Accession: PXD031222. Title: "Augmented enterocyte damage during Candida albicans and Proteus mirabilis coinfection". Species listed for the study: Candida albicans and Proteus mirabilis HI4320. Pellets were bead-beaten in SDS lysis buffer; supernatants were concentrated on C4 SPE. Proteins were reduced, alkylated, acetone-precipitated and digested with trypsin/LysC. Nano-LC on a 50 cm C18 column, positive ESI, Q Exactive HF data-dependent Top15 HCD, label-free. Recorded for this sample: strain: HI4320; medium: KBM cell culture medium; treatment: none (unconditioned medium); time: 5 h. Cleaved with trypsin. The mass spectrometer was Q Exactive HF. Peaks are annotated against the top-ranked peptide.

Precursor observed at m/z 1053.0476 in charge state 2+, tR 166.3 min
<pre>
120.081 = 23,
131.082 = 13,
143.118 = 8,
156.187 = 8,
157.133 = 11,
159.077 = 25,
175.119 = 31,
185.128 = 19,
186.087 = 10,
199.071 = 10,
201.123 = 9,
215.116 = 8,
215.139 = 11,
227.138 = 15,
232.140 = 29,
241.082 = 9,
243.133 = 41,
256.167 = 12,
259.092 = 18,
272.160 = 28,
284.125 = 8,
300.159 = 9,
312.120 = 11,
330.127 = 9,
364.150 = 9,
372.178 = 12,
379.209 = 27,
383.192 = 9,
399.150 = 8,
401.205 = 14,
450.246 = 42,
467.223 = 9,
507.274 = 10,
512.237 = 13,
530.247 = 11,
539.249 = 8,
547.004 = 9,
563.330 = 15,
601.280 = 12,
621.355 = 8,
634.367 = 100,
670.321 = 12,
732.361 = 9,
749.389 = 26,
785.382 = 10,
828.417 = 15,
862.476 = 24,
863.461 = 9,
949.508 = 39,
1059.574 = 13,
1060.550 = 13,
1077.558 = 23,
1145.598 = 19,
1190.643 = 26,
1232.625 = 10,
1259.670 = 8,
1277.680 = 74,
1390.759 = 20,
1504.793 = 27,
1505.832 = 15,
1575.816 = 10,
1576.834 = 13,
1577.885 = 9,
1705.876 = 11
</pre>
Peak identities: y6 = 634.37; y12 = 1277.68; y4 = 450.25; int LE = 243.13; y9 = 949.51; y1 = 175.12; y2 = 232.14; b3 = 272.16; y3 = 379.21; y14 = 1504.79; y7 = 749.39; y11 = 1190.64; b2 = 159.08; y8 = 862.48; Imm-F = 120.08; y10 = 1077.56; y13 = 1390.76; int AL = 185.13; int EE = 259.09; y5 = 563.33; b8 = 828.42; b4 = 401.21; b5-H2O = 512.24; a2 = 131.08; y10-H2O = 1059.57; y10-NH3 = 1060.55; int LEE = 372.18; b6 = 601.28; int ALA = 256.17; b5 = 530.25; int LE-CO = 215.14; int EEA-H2O = 312.12; int AL-CO = 157.13; int AN = 186.09; b4-H2O = 383.19; y7-NH3 = 732.36; int EEA = 330.13; int LS = 201.12; int EE-H2O = 241.08; y12-H2O = 1259.67; y2-NH3 = 215.12
Putative peptide: SALEEANLSLQSLDALAFGR, 99%
Modified residues: none; Precursor mass error: +0.3 ppm; Share of listed intensity explained: 79%; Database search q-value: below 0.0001; Measured neutral mass: 2104.081 Da; Order not shown by the fragments: S1-A2